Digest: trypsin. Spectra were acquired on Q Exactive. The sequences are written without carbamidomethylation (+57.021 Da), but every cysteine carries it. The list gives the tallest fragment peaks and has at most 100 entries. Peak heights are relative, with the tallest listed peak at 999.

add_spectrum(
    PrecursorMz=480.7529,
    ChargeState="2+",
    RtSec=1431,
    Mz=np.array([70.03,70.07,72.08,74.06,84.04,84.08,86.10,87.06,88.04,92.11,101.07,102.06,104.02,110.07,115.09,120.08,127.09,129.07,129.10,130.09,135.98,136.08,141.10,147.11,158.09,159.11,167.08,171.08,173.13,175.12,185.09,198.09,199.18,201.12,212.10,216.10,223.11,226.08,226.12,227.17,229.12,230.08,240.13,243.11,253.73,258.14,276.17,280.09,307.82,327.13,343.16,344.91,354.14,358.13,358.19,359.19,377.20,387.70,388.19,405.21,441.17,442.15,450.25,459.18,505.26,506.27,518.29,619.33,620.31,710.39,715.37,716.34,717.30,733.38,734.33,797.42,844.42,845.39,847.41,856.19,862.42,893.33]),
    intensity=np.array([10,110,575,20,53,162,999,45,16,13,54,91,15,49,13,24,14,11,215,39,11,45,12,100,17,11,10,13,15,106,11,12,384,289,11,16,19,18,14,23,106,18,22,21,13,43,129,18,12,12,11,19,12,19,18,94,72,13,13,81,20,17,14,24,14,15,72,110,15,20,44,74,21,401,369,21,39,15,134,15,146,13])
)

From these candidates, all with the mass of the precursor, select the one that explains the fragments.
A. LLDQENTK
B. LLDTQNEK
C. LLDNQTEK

Choice C (LLDNQTEK).

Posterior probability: 95%
Peak assignments: 147.11 -> y1, 377.20 -> y3, 505.26 -> y4, 734.33 -> y6, 847.41 -> y7, 227.17 -> b2, 129.10 -> y1-18, 130.09 -> y1-17, 258.14 -> y2-18, 359.19 -> y3-18, 717.30 -> y6-17, 199.18 -> a2, 358.13 -> int. DNQ, 459.18 -> int. DNQT, 74.06 -> imm. T, 84.04 -> imm. E-18, 84.08 -> imm. K-17, 86.10 -> imm. L/I, 87.06 -> imm. N, 88.04 -> imm. D, 101.07 -> imm. Q, 102.06 -> imm. E